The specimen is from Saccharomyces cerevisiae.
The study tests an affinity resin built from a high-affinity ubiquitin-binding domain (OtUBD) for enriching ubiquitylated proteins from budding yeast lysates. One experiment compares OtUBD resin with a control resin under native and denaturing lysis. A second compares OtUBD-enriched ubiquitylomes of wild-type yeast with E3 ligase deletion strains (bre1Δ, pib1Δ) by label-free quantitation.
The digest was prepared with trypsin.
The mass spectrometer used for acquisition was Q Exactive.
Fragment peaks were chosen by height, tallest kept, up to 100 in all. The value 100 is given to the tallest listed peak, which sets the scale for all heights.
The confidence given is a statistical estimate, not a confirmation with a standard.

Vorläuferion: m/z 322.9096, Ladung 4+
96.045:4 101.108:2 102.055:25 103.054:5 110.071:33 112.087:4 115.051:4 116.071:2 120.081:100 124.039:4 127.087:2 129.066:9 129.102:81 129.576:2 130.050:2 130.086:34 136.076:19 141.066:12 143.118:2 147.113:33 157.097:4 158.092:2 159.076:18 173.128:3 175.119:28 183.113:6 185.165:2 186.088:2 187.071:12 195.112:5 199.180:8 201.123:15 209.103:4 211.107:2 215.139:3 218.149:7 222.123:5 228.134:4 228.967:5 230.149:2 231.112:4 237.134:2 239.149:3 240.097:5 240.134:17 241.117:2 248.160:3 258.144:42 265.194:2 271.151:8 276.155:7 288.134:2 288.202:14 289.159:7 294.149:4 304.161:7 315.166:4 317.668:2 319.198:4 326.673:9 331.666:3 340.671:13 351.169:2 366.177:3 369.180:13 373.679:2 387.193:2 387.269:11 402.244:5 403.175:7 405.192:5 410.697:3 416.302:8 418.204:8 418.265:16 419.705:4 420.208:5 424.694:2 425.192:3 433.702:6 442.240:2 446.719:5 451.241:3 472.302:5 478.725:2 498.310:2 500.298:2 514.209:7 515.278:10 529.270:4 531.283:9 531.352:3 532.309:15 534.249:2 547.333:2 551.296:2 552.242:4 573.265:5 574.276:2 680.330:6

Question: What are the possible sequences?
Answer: {"GEKEVHGEFEK": "confident"}

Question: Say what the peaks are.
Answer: 101.11 immonium K | 102.06 immonium E | 110.07 immonium H | 120.08 immonium F | 129.10 y1-H2O | 129.58 y2-H2O++ | 130.09 y1-NH3 | 147.11 y1 | 159.08 a2 | 187.07 b2 | 258.14 y2-H2O | 276.16 y2 | 315.17 b3 | 331.67 b6-H2O++ | 340.67 b6++ | 366.18 EVH internal | 369.18 b7++ | 373.68 y6++ | 424.69 b8-H2O++ | 425.19 b8-NH3++ | 433.70 b8++ | 478.73 y8-H2O++ | 680.33 b6

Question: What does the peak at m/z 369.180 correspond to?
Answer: The m/z 369.180 peak is b7++, meaning the first 7 residues (GEKEVHG), charge 2+.

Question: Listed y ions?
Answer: y1, y2 and y6.

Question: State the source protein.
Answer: V-type proton ATPase catalytic subunit A (VMA1, P17255), residues 1047 to 1057.

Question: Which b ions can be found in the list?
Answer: b2, b3, b6, b7 and b8.